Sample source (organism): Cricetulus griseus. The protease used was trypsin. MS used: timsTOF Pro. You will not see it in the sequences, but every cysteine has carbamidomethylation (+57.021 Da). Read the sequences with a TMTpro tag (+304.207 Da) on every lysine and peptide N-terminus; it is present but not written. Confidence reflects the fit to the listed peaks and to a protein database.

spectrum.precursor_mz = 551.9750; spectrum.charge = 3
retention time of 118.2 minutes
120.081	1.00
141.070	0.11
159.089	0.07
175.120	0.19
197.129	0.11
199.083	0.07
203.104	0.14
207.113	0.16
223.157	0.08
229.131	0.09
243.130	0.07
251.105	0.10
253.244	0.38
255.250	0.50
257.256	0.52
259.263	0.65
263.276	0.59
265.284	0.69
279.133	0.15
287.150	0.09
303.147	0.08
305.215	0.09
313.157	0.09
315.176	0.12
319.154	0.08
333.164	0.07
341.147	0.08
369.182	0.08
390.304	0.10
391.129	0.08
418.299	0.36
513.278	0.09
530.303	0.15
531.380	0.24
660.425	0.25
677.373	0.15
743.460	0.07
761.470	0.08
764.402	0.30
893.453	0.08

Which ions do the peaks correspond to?
y1 +R = 175.120, y4 +QLN = 530.303, y5 +F = 677.373, y6 +S = 764.402, y7 +E = 893.453, b1 +L = 418.299, b2 +L = 531.380, b3 +E = 660.425, b4 +T = 761.470, y4-NH3 = 513.278, b4-H2O = 743.460, a1 = 390.304, imm F = 120.081, cleaved tag = 305.215

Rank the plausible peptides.
LLETESFQLNR
Certainty: secure

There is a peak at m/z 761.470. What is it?
Identity of m/z 761.470: b4 - the first 4 residues (LLET), charge 1+.